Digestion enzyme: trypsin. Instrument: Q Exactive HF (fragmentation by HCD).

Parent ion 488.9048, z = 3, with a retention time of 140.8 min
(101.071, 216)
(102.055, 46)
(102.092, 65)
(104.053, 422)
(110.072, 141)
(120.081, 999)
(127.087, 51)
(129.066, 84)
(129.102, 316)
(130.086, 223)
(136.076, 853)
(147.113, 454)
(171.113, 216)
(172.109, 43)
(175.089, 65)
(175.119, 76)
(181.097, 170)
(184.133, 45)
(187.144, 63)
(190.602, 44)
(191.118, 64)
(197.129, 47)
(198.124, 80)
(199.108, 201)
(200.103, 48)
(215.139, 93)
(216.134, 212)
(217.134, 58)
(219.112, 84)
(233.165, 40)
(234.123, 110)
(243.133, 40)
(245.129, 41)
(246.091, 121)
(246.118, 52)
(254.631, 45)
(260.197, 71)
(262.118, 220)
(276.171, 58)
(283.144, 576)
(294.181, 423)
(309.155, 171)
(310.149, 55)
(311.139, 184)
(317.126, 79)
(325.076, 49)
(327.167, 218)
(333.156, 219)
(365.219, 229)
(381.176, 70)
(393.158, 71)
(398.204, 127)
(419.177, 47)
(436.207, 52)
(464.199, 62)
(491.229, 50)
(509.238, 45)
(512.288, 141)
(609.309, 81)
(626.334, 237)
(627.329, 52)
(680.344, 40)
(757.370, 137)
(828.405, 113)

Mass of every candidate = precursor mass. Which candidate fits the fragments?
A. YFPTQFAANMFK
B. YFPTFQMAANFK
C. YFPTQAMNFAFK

Option C: YFPTQAMNFAFK. The b and y ions that match come to 5 for A, 4 for B and 9 for C.

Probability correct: 99%
Identified fragments: Q immonium (101.071), M immonium (104.053), F immonium (120.081), y1-H2O (129.102), y1-NH3 (130.086), Y immonium (136.076), y1 (147.113), int PT-CO (171.113), int QA-CO (172.109), int PT-H2O (181.097), int FA-CO (191.118), int PT (199.108), int QA (200.103), int FP-CO (217.134), int FA (219.112), int NF-CO (234.123), int FP (245.129), int MN (246.091), int NF (262.118), y2-H2O (276.171), a2 (283.144), y2 (294.181), int PTQ-H2O (309.155), b2 (311.139), int AMN (317.126), int PTQ (327.167), int NFA (333.156), y3 (365.219), int MNF (393.158), int PTQA (398.204), int AMNF (464.199), b4-H2O (491.229), b4 (509.238), y4 (512.288), y5-NH3 (609.309), y5 (626.334), y6 (757.370), y7 (828.405)